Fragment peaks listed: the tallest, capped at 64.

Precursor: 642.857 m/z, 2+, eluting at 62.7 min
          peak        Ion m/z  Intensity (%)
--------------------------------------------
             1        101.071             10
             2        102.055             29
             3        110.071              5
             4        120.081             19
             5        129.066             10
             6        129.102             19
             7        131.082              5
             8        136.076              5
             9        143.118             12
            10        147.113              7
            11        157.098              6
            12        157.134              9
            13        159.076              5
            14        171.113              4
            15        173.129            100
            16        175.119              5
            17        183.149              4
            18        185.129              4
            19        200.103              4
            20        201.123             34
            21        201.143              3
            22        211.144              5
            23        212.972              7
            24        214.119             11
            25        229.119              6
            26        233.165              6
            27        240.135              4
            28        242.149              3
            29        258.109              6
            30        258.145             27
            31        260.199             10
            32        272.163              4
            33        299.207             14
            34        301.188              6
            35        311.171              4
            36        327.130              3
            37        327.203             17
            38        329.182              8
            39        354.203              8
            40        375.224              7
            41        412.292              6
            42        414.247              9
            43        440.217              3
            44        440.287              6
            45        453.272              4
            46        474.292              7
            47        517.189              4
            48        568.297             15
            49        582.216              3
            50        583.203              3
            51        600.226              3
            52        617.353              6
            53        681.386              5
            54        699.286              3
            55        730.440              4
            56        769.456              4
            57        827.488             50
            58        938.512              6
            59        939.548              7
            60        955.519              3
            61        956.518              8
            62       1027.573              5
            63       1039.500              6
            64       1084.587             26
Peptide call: SLGAEPLE(me)VDLK (0.90)
Chemical formula: C57H97N13O20
Theoretical neutral mass: 1283.6973 Da
Explained intensity: 72%
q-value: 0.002
Protein match: NAD(P) transhydrogenase, mitochondrial (NNT, P11024)
Residues: 268-279
Organism: Bos taurus
Neutral mass: 1283.699 Da
Residues whose order the peaks leave open: S1-L2
Marked peaks: internal GA-CO 101.071, imm(E) 102.055, internal GA 129.066, y1-H2O 129.102, internal LG-CO 143.118, y1 147.113, internal LG 171.113, a2 173.129, internal PL-CO 183.149, b2 201.123, internal PL 211.144, internal DL 229.119, b3-H2O 240.135, internal LGA 242.149, internal GAE 258.109, b3 258.145, y2 260.199, a4 301.188, b4-H2O 311.171, b4 329.182, internal PLE(me) 354.203, y3 375.224, y7++ 414.247, b5-H2O 440.217, internal PLE(me)V 453.272, y4 474.292, internal PLE(me)VD 568.297, y5 617.353, internal PLE(me)VDL 681.386, y6 730.440, y7 827.488, y8-H2O 938.512, y8 956.518, y9 1027.573, y10 1084.587

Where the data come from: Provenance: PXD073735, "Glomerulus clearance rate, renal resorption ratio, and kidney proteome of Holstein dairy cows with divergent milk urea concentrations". Material from Bos taurus was analysed. Experimental condition: strain: German Holstein; material: kidney cortex and medulla; medium: total mixed ration, 15% crude protein. Digestion of the proteins employed trypsin. MS/MS acquired on Q Exactive HF.